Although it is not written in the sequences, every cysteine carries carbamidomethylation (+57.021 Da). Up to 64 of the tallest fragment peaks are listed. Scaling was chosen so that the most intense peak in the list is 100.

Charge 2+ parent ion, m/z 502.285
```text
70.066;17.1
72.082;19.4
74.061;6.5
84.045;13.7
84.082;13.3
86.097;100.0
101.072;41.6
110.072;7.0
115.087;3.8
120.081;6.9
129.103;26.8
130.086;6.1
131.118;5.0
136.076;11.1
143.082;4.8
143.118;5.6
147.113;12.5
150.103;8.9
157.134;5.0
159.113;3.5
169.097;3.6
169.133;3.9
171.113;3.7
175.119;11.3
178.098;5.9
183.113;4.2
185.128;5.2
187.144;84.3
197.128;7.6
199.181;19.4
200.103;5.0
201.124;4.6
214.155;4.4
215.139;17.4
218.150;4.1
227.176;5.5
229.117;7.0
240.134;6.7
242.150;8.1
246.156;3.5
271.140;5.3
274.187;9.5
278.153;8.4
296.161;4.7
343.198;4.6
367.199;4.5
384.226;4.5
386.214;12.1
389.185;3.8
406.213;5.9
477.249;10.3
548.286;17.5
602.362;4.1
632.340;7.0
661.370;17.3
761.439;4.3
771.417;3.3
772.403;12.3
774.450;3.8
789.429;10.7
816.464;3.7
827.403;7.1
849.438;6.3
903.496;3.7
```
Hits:
- TLQLAAQMK (almost certain, 99%)
PTMs: none
Formula: C43H78N12O13S
Monoisotopic mass: 1002.5532 Da
Matched intensity: 66%
Bonds covered: 7 of 8
Protein: Methyltransferase, RsmB/NOP family (MXAN_2578, Q1D976)
Protein positions: 287-295
Precursor neutral mass: 1002.555 Da
Assignments: 86.097 = immonium L/I, 187.144 = a2, 101.072 = immonium Q, 129.103 = y1-H2O, 548.286 = y5, 215.139 = b2, 661.370 = y6, 84.045 = immonium Q-NH3, 84.082 = immonium K-NH3, 147.113 = y1, 772.403 = y7-NH3, 789.429 = y7, 477.249 = y4, 278.153 = y2, 242.150 = internal LQ, 197.128 = b2-H2O, 74.061 = a1, 130.086 = y1-NH3, 406.213 = y3, 271.140 = internal AAQ, 185.128 = internal LA, 157.134 = internal LA-CO, 200.103 = internal AQ, 143.082 = internal AA, 343.198 = b3, 384.226 = internal QLAA, 214.155 = internal LQ-CO, 115.087 = internal AA-CO, 389.185 = y3-NH3

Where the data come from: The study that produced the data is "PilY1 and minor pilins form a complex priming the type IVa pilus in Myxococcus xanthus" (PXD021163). Biological source: Myxococcus xanthus DK 1622. Protein digestion was performed with trypsin. Data acquired on Q Exactive.